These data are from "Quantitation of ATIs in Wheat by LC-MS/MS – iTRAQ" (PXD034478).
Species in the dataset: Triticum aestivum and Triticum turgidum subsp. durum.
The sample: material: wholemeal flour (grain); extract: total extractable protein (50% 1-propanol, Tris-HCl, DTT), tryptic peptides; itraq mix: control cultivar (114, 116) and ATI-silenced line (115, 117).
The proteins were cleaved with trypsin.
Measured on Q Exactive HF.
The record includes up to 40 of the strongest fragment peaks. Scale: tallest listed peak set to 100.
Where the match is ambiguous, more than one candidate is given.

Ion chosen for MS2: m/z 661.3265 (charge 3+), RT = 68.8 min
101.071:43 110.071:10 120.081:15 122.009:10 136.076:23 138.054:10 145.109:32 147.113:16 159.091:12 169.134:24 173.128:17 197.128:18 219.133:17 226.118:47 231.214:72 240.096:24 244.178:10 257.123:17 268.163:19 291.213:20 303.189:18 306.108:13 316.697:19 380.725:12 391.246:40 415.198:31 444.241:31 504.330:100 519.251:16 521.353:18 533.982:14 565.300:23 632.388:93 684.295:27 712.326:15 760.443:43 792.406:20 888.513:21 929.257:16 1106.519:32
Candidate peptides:
* (itraq4)-VFLQQQC(mmts)SPVAM(ox)PQSL	99%
Mods: an iTRAQ 4-plex tag on the N-terminus, methylthio (MMTS) blocking on C7 and oxidation on M12 | Molecular formula: C83[13C]3H140N21[15N]O25S3 | Monoisotopic mass: 1980.9593 Da | Precursor error: -0.8 ppm | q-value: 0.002 | Order not fixed by the main ion series: C7-M12, P13-Q14, S15-L16
Marked peaks: 219.133 [y2] | 444.241 [y4] | 244.178 [b1] | 391.246 [b2] | 504.330 [b3] | 632.388 [b4] | 760.443 [b5] | 888.513 [b6] | 1106.519 [b8-18] | 268.163 [int PVA] | 415.198 [int PVAM(ox)] | 101.071 [imm. Q] | 120.081 [imm. F] | 145.109 [cleaved tag]